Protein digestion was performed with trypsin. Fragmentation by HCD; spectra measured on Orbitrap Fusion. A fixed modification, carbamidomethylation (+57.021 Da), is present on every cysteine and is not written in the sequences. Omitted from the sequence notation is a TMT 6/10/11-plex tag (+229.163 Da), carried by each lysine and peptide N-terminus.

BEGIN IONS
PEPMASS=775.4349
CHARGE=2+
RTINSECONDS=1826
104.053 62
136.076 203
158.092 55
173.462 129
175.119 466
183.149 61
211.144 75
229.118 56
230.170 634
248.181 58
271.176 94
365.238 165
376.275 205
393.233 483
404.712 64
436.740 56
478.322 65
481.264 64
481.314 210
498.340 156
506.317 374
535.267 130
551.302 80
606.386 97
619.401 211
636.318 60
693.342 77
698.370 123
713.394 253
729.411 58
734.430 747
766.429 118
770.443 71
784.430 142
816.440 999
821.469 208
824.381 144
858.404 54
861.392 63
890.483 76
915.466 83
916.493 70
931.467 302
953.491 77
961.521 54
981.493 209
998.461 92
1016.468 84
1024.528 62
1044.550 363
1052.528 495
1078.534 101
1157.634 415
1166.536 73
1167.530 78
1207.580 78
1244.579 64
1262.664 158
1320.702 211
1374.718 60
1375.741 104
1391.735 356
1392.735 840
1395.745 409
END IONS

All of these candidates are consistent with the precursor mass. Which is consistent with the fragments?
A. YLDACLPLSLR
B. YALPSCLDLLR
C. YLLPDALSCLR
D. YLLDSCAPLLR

Option D. Matched b and y ions by option: 7 for A, 5 for B, 10 for C and 15 for D.

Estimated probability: 99%
Peak labels:
| m/z | ion |
|---|---|
| 136.076 | Imm-Y |
| 158.092 | y1-NH3 |
| 175.119 | y1 |
| 183.149 | int(PL-CO) |
| 211.144 | int(PL) |
| 229.118 | int(LD) |
| 230.170 | intact tag |
| 271.176 | y2-NH3 |
| 365.238 | a1 |
| 393.233 | b1 |
| 478.322 | a2 |
| 481.314 | y4-NH3 |
| 498.340 | y4 |
| 506.317 | b2 |
| 619.401 | b3 |
| 729.411 | y6 |
| 734.430 | b4 |
| 766.429 | p-H2O^2+ |
| 816.440 | y7 |
| 931.467 | y8 |
| 953.491 | a6 |
| 981.493 | b6 |
| 1024.528 | a7 |
| 1044.550 | y9 |
| 1052.528 | b7 |
| 1157.634 | y10 |
| 1262.664 | b9 |
| 1375.741 | b10 |